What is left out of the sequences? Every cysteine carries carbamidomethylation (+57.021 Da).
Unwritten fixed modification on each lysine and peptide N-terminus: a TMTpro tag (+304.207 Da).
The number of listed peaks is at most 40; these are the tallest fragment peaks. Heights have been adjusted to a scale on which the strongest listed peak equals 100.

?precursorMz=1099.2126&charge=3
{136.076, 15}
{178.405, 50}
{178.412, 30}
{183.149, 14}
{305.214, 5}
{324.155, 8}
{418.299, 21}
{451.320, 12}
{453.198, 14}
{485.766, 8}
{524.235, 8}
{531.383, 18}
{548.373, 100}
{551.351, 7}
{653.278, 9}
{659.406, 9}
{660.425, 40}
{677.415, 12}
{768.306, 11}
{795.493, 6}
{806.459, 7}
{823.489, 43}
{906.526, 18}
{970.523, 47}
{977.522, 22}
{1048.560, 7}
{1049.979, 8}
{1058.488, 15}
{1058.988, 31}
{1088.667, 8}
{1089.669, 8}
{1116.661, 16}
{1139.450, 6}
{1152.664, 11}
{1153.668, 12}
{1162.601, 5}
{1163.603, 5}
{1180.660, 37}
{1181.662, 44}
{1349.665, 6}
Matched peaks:
451.320 → y1+
548.373 → y2+
677.415 → y3+
806.459 → y4+
977.522 → y6+
1048.560 → y7+
1162.601 → y8+
1058.488 → y17++
418.299 → b1+
531.383 → b2+
660.425 → b3+
823.489 → b4+
970.523 → b5+
1180.660 → b7+
659.406 → y3-H2O+
1049.979 → y17-NH3++
906.526 → b5-CH4SO+
1116.661 → b7-CH4SO+
795.493 → a4+
1152.664 → a7+
324.155 → PPE internal
453.198 → PPEE internal
524.235 → PPEEA internal
653.278 → PPEEAE internal
136.076 → imm(Y)
305.214 → whole tag
1058.988 → y17++ M+1
1153.668 → a7+ M+1
1163.603 → y8+ M+1
1181.662 → b7+ M+1
First choice: LLEYM[Oxidation]PLPPEEAEN[Deamidated]GENAGNEEPK (confidence 0.85); LLEYM[Oxidation]PLPPEEAENGEN[Deamidated]AGNEEPK (confidence 0.10)
These differ only in where the modification sits.
Modified residues: oxidation on M5 and deamidation on N14; Monoisotopic mass: 3294.6099 Da; Precursor error: +1.8 ppm; Backbone bonds with an ion: 13 of 23; Source protein: Apoptosis inhibitor 5 (API5, Q9BZZ5); Position in protein: 314-337

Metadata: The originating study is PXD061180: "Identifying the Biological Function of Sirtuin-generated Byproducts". This one is from Homo sapiens. Recorded for this sample: strain: HCT116; material: cell lysate; extract: soluble fraction after 48-58 °C heat gradient; multiplexed treatments: water control, O-acetyl-ADP-ribose, ADP-ribose, nicotinamide, NAD, AMP (1 mM each). The protein sample was treated with trypsin for digestion. MS2 spectra: HCD, acquired on Orbitrap Fusion Lumos.